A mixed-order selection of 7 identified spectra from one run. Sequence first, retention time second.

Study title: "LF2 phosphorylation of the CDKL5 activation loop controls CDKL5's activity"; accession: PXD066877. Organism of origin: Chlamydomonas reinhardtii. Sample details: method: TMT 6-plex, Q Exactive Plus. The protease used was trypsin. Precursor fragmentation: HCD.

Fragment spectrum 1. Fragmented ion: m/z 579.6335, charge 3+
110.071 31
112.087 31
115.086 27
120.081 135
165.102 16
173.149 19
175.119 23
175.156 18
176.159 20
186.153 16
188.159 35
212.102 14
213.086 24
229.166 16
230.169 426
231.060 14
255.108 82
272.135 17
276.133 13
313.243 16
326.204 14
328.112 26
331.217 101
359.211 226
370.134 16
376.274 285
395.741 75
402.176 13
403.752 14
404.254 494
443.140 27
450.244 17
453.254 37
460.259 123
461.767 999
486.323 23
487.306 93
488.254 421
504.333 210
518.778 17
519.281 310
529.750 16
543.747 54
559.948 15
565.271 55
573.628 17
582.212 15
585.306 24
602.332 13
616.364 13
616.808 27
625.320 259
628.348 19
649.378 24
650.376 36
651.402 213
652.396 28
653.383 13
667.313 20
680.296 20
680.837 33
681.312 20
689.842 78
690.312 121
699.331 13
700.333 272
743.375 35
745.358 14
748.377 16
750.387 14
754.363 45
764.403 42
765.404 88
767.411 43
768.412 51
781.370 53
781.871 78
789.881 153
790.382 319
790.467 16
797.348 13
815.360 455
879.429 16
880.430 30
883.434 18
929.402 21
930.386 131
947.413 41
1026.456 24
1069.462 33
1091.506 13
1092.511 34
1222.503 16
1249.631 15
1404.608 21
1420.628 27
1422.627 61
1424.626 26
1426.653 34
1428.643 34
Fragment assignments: 376.274 y1 +K[+229.1629]; 504.333 y2 +Q; 651.402 y3 +F; 326.204 y3^2; 404.254 y4^2 +R; 461.767 y5^2 +D; 519.281 y6^2 +D; 1249.631 y8 +PD; 625.320 y8^2; 689.842 y9^2 +E; 359.211 b1 +[+229.1629]-E; 488.254 b2 +E; 585.306 b3 +P; 700.333 b4 +D; 815.360 b5 +D; 930.386 b6 +D; 543.747 b7^2 +R; 681.312 b9^2 +FQ; 486.323 y2-H2O; 487.306 y2-NH3; 790.467 y4-NH3; 395.741 y4-NH3^2; 453.254 y5-NH3^2; 616.808 y8-NH3^2; 680.837 y9-H2O^2; 797.348 b5-H2O; 1069.462 b7-NH3; 331.217 a1; 460.259 a2; 573.628 precursor-H2O^3; 213.086 PD internal; 231.060 DD internal; 272.135 DR internal; 276.133 FQ internal; 328.112 PDD internal; 443.140 PDDD internal; 112.087 Imm-R-NH3; 120.081 Imm-F; 230.169 intact tag
Sequences that fit:
- [+229.1629]-EEPDDDRFQK[+229.1629] (almost certain)
Eluted at 179.3 min

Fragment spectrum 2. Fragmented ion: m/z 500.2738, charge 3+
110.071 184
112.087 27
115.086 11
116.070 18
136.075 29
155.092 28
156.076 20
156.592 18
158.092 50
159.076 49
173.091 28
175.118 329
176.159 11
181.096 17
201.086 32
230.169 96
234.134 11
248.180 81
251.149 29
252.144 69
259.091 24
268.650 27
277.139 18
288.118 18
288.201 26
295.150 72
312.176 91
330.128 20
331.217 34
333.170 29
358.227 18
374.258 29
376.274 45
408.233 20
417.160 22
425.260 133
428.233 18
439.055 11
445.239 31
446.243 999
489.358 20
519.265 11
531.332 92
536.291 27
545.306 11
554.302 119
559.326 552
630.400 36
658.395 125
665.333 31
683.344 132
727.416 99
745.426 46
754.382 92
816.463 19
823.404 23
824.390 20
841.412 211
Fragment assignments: 175.118 y1 +R; 312.176 y2 +H; 156.592 y2^2; 425.260 y3 +L; 554.302 y4 +E; 683.344 y5 +E; 754.382 y6 +A; 841.412 y7 +S; 331.217 b1 +[+229.1629]-T; 446.243 b2 +D; 559.326 b3 +L; 658.395 b4 +V; 745.426 b5 +S; 816.463 b6 +A; 158.092 y1-NH3; 295.150 y2-NH3; 408.233 y3-NH3; 536.291 y4-H2O; 268.650 y4-H2O^2; 665.333 y5-H2O; 333.170 y5-H2O^2; 823.404 y7-H2O; 824.390 y7-NH3; 428.233 b2-H2O; 727.416 b5-H2O; 531.332 a3; 630.400 a4; 159.076 SA internal; 173.091 AE-CO internal; 201.086 AE internal; 251.149 LH internal; 259.091 EE internal; 288.118 SAE internal; 330.128 AEE internal; 417.160 SAEE internal; 110.071 Imm-H; 112.087 Imm-R-NH3; 230.169 intact tag
Sequences that fit:
- [+229.1629]-TDLVSAEELHR (almost certain)
Eluted at 211.5 min

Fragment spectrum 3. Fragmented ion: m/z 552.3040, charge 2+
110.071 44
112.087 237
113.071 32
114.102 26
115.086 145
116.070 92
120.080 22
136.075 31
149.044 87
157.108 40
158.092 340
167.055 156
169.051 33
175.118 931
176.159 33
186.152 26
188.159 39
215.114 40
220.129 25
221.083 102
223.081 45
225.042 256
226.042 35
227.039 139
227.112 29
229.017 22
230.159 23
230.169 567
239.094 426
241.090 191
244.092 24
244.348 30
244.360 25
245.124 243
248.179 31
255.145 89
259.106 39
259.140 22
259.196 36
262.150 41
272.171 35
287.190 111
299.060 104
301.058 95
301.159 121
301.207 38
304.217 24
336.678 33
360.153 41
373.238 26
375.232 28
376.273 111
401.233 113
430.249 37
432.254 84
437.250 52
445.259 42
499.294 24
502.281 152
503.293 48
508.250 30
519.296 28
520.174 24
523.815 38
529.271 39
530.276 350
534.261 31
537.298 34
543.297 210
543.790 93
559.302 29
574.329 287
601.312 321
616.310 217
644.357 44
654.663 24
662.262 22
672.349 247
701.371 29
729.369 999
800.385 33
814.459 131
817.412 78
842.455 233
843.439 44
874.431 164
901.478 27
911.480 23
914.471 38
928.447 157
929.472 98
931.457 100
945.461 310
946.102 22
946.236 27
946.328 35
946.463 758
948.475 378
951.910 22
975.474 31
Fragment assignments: 175.118 y1 +R; 262.150 y2 +S; 375.232 y3 +L; 432.254 y4 +G; 503.293 y5 +A; 574.329 y6 +A; 817.412 y8 +NE; 287.190 b1 +[+229.1629]-G; 401.233 b2 +N; 530.276 b3 +E; 601.312 b4 +A; 672.349 b5 +A; 729.369 b6 +G; 842.455 b7 +L; 157.108 y1-H2O; 158.092 y1-NH3; 245.124 y2-NH3; 800.385 y8-NH3; 911.480 b8-H2O; 259.196 a1; 373.238 a2; 502.281 a3; 644.357 a5; 701.371 a6; 814.459 a7; 543.297 precursor-H2O^2; 543.790 precursor-NH3^2; 244.092 NE internal; 112.087 Imm-R-NH3; 230.169 intact tag
Sequences that fit:
- [+229.1629]-GNEAAGLSR (almost certain)
Eluted at 121.8 min

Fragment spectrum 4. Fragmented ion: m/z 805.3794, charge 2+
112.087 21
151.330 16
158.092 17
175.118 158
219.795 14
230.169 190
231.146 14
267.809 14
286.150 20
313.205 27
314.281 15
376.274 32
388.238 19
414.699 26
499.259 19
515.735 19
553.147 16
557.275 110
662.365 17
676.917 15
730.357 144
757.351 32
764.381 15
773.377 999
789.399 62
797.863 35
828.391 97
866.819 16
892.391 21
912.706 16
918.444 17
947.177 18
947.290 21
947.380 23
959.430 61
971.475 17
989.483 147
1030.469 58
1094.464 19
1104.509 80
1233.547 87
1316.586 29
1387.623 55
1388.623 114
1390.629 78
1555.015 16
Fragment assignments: 175.118 y1 +R; 789.399 y8; 918.444 y9 +E; 989.483 y10 +A; 1104.509 y11 +D; 1233.547 y12 +E; 892.391 b6; 1094.464 b8 +MA; 158.092 y1-NH3; 286.150 y2-NH3; 499.259 y5-NH3; 971.475 y10-H2O; 557.275 b3-CH4SO; 757.351 b5-CH4SO; 828.391 b6-CH4SO; 959.430 b7-CH4SO; 1030.469 b8-CH4SO; 773.377 precursor-CH4SO^2; 112.087 Imm-R-NH3; 230.169 intact tag
Sequences that fit:
- [+229.1629]-M[+15.9949]EDAEAMAAAAQR (almost certain)
Eluted at 203.0 min

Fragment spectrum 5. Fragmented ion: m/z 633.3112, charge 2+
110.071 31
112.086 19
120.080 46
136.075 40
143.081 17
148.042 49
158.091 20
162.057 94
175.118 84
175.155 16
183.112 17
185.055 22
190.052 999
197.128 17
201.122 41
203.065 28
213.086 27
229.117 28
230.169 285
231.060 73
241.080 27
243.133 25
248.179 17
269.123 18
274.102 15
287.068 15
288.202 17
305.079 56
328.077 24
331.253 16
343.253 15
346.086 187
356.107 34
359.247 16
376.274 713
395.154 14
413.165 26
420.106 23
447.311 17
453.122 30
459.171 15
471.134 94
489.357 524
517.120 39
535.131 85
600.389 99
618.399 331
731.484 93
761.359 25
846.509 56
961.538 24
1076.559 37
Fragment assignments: 376.274 y1 +K[+229.1629]; 489.357 y2 +I; 618.399 y3 +E; 731.484 y4 +L; 846.509 y5 +D; 961.538 y6 +D; 1076.559 y7 +D; 190.052 b1 +[+42.0106]-M[+15.9949]; 305.079 b2 +D; 420.106 b3 +D; 535.131 b4 +D; 359.247 y1-NH3; 600.389 y3-H2O; 241.080 b2-CH4SO; 287.068 b2-H2O; 356.107 b3-CH4SO; 471.134 b4-CH4SO; 517.120 b4-H2O; 162.057 a1; 201.122 DL-CO internal; 203.065 DD-CO internal; 229.117 DL internal; 231.060 DD internal; 243.133 LE internal; 346.086 DDD internal; 459.171 DDDL internal; 230.169 intact tag
Sequences that fit:
- [+42.0106]-M[+15.9949]DDDLEIK[+229.1629] (almost certain)
Eluted at 229.1 min

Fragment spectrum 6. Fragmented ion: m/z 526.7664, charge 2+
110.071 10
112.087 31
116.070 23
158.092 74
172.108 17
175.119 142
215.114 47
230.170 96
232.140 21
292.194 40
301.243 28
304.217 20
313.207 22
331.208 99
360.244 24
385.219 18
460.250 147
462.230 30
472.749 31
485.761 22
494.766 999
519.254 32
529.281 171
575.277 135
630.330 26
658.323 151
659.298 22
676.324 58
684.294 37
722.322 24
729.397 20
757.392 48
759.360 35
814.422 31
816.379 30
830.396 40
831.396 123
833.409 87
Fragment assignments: 175.119 y1 +R; 232.140 y2 +G; 331.208 y3 +V; 460.250 y4 +E; 575.277 y5 +D; 676.324 y6 +T; 722.322 b4; 158.092 y1-NH3; 215.114 y2-NH3; 659.298 y6-NH3; 529.281 b3-CH4SO; 658.323 b4-CH4SO; 757.392 b5-CH4SO; 494.766 precursor-CH4SO^2; 112.087 Imm-R-NH3; 230.170 intact tag
Sequences that fit:
- [+229.1629]-M[+15.9949]TDEVGR (almost certain)
Eluted at 95.6 min

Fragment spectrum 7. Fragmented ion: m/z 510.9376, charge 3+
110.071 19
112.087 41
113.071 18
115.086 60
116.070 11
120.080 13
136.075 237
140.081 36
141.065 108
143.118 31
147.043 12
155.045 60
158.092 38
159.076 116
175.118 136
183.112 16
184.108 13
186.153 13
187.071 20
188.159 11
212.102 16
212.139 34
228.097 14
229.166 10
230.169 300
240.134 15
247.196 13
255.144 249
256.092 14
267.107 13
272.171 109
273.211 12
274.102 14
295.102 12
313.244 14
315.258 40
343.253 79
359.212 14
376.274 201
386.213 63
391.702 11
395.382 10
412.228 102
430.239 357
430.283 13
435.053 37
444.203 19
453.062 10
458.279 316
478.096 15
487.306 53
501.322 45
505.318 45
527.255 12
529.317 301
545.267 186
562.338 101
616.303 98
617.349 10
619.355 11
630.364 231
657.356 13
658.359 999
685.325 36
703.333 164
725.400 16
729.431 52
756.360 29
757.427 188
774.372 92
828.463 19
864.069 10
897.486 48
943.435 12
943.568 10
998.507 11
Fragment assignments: 175.118 y1 +R; 272.171 y2 +P; 430.239 y4 +GT; 545.267 y5 +D; 616.303 y6 +A; 703.333 y7 +S; 774.372 y8 +A; 343.253 b1 +[+229.1629]-I; 458.279 b2 +D; 529.317 b3 +A; 658.359 b4 +E; 757.427 b5 +V; 828.463 b6 +A; 158.092 y1-NH3; 255.144 y2-NH3; 412.228 y4-H2O; 527.255 y5-H2O; 685.325 y7-H2O; 756.360 y8-H2O; 897.486 b7-H2O; 315.258 a1; 430.283 a2; 501.322 a3; 630.364 a4; 729.431 a5; 141.065 AS-H2O internal; 159.076 AS internal; 187.071 DA internal; 256.092 SAD-H2O internal; 274.102 SAD internal; 112.087 Imm-R-NH3; 230.169 intact tag
Sequences that fit:
- [+229.1629]-IDAEVASADGTPR (almost certain)
Eluted at 209.5 min